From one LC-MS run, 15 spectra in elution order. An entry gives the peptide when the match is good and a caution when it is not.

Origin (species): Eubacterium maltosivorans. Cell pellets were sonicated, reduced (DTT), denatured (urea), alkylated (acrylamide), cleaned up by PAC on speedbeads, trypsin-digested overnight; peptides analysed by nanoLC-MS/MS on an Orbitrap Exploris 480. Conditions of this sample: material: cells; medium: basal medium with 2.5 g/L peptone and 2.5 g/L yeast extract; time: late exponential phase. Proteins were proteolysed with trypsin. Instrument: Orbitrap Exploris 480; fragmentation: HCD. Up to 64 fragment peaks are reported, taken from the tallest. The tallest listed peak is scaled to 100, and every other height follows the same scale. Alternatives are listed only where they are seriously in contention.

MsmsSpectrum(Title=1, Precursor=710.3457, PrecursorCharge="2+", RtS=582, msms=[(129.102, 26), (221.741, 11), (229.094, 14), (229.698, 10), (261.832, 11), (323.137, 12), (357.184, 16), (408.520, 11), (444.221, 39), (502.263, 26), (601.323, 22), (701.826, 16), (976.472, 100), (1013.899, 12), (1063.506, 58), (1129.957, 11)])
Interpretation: NNKSPYDVPETR
P(correct): 0.90
Molecular formula: C60H94N18O22
Identified fragments: {"976.472": "y8", "1063.506": "y9", "444.221": "b4", "502.263": "y4", "601.323": "y5", "357.184": "b3", "701.826": "precursor-NH3++", "229.094": "b2"}

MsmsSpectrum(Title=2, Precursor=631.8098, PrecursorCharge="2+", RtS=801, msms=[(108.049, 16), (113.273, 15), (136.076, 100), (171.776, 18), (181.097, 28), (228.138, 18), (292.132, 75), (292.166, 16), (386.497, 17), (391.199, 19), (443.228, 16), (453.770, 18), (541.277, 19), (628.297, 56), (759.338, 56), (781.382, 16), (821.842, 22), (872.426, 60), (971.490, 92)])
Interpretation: YQVLMHQGMR
P(correct): 0.90
Molecular formula: C54H87N17O14S2
Identified fragments: {"136.076": "imm Y", "971.490": "y8", "292.132": "b2", "872.426": "y7", "628.297": "y5", "759.338": "y6", "391.199": "b3"}

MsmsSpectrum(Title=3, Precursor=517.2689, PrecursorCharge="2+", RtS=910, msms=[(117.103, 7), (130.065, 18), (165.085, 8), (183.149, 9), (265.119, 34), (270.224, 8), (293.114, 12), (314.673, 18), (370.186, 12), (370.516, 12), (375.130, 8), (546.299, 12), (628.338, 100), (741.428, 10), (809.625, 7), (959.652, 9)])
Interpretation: EYIPINER
P(correct): 0.90
Molecular formula: C46H72N12O15
Identified fragments: {"628.338": "y5", "265.119": "a2", "314.673": "y5++", "293.114": "b2", "741.428": "y6"}

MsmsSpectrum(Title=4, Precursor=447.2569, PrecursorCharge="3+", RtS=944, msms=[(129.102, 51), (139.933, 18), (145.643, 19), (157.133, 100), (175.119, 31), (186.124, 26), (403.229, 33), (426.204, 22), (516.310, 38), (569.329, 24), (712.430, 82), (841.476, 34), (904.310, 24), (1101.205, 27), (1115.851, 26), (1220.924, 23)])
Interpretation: AIEGKEPVILDR
P(correct): 0.90
Molecular formula: C59H102N16O19
Identified fragments: {"157.133": "a2", "712.430": "y6", "516.310": "y4", "841.476": "y7", "403.229": "y3", "175.119": "y1", "186.124": "int GK"}

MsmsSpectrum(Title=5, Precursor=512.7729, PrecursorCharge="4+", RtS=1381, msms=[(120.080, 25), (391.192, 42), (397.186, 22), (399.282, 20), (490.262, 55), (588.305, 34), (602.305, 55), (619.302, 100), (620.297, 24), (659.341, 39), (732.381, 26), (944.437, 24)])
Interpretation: NKTKNEEYPVLIEVSER
P(correct): 0.90
Molecular formula: C89H146N24O31
Identified fragments: {"619.302": "y5", "490.262": "y4", "602.305": "b10++", "391.192": "y3", "732.381": "y6"}

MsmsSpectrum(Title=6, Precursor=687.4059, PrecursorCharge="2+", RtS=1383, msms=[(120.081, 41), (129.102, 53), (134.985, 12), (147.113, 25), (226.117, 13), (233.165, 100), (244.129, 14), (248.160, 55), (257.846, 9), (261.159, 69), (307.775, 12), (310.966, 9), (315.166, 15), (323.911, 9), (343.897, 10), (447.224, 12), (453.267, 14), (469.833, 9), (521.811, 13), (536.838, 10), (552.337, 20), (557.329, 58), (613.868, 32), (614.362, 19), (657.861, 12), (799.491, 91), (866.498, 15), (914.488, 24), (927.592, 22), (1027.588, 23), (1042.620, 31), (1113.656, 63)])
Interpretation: FLADKPELLVTK
P(correct): 0.99
Molecular formula: C65H108N14O18
Identified fragments: {"233.165": "a2", "799.491": "y7", "261.159": "b2", "1113.656": "y10", "557.329": "y10++", "248.160": "y2", "129.102": "y1-H2O", "120.081": "imm F", "613.868": "y11++", "1042.620": "y9", "147.113": "y1", "914.488": "b8", "1027.588": "b9", "927.592": "y8", "552.337": "int PELLV", "614.362": "b11++", "315.166": "int ADK", "453.267": "int PELL", "244.129": "int DK", "521.811": "y9++", "447.224": "b4"}

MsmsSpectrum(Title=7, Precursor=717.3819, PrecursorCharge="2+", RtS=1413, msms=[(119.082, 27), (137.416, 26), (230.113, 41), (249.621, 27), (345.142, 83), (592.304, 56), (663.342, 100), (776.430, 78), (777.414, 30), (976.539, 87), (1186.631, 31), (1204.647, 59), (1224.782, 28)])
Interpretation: TQDLSILAGSSSVR
P(correct): 0.90
Molecular formula: C59H104N18O23
Identified fragments: {"663.342": "y7", "976.539": "y10", "345.142": "b3", "776.430": "y8", "1204.647": "y12", "592.304": "y6", "230.113": "b2", "1186.631": "y12-H2O"}

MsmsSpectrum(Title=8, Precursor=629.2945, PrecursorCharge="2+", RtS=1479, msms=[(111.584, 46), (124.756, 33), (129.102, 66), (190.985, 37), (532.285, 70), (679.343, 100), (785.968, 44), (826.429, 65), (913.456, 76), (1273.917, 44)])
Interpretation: DASASFFGVNSR
P(correct): 0.90
Molecular formula: C54H80N16O19
Identified fragments: {"679.343": "y6", "913.456": "y8", "532.285": "y5", "826.429": "y7"}

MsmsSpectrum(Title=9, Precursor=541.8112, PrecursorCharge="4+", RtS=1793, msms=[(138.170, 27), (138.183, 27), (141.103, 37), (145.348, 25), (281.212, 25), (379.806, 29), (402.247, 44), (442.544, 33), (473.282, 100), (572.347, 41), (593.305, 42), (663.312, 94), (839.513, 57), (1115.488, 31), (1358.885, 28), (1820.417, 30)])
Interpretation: HVENITQVYKLPAVVAINR
P(correct): 0.90
Molecular formula: C98H162N28O27
Identified fragments: {"473.282": "y4", "839.513": "y8", "402.247": "y3", "593.305": "b5", "572.347": "y5"}

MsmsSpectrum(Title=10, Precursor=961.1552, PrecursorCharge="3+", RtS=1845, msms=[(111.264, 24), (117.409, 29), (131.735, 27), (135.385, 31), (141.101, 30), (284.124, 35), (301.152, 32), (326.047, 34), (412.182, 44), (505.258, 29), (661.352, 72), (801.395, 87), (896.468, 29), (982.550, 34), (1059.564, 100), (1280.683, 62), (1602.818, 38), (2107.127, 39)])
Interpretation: ADAPATNVKIDAIPADQMGLDIGVETQK
P(correct): 0.60
Other candidates: another sequence or form - 0.40
Identified fragments: {"1059.564": "y10", "801.395": "y15++", "661.352": "y6", "1280.683": "b13", "412.182": "int PADQ", "284.124": "int DAP", "505.258": "y4"}

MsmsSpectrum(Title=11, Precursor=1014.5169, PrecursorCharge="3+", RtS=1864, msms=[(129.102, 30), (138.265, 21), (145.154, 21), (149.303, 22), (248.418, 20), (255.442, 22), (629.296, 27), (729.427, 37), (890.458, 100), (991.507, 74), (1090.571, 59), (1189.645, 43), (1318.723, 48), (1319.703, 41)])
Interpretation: LKNPYITTDFSESQVEVVTPAYDTVPK
P(correct): 0.60
Other candidates: another sequence or form - 0.40
Identified fragments: {"890.458": "y8", "991.507": "y9", "1090.571": "y10", "1189.645": "y11", "729.427": "b6", "129.102": "y1-H2O"}

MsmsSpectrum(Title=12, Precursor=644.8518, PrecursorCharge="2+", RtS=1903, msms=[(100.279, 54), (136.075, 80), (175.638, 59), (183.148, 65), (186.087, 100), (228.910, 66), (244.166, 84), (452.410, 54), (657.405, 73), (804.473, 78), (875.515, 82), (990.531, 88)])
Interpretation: ANIDAFAQLGIR
P(correct): 0.90
Molecular formula: C57H93N17O17
Identified fragments: {"186.087": "b2", "990.531": "y9", "875.515": "y8", "804.473": "y7", "657.405": "y6"}

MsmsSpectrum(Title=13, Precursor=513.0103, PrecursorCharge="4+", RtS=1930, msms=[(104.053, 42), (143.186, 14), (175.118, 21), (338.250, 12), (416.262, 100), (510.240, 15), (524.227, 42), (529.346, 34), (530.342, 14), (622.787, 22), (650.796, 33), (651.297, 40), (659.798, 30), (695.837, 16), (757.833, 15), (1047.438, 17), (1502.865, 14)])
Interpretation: DHTAHLQDELTGAMIGLAR
P(correct): 0.90
Molecular formula: C86H141N27O29S
Identified fragments: {"416.262": "y4", "104.053": "imm M", "524.227": "b9++", "651.297": "b12-NH3++", "529.346": "y5", "650.796": "b12-H2O++", "659.798": "b12++", "622.787": "b11-NH3++", "175.118": "y1", "1047.438": "b9"}

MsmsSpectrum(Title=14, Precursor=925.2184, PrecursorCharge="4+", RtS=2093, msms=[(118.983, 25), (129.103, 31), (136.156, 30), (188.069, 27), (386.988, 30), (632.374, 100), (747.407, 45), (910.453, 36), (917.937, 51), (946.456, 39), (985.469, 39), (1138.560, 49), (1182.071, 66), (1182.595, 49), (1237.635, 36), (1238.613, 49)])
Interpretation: KISQEAAHGYSSYGNQIGLATGQVVEVYDPGFLAK
P(correct): 0.60
Other candidates: another sequence or form - 0.40
Identified fragments: {"632.374": "y6", "917.937": "b17++", "1138.560": "y10", "747.407": "y7", "946.456": "b18++", "910.453": "y8", "1237.635": "y11", "129.103": "y1-H2O"}

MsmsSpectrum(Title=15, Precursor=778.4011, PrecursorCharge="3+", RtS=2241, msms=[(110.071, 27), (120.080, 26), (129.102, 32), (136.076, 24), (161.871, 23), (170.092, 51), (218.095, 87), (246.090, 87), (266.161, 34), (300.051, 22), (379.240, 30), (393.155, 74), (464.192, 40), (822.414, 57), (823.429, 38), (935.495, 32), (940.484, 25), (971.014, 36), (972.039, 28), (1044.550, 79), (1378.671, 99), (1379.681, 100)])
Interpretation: NMFALLHKPGYEELTEALEK
P(correct): 0.90
Molecular formula: C106H165N25O32S
Identified fragments: {"1379.681": "y12 isotope", "1378.671": "y12", "246.090": "b2", "218.095": "a2", "1044.550": "y18++", "393.155": "b3", "822.414": "b14++", "464.192": "b4", "971.014": "y17++", "266.161": "int HK", "935.495": "y16++", "129.102": "y1-H2O", "379.240": "int LHK", "110.071": "imm H", "120.080": "imm F", "136.076": "imm Y"}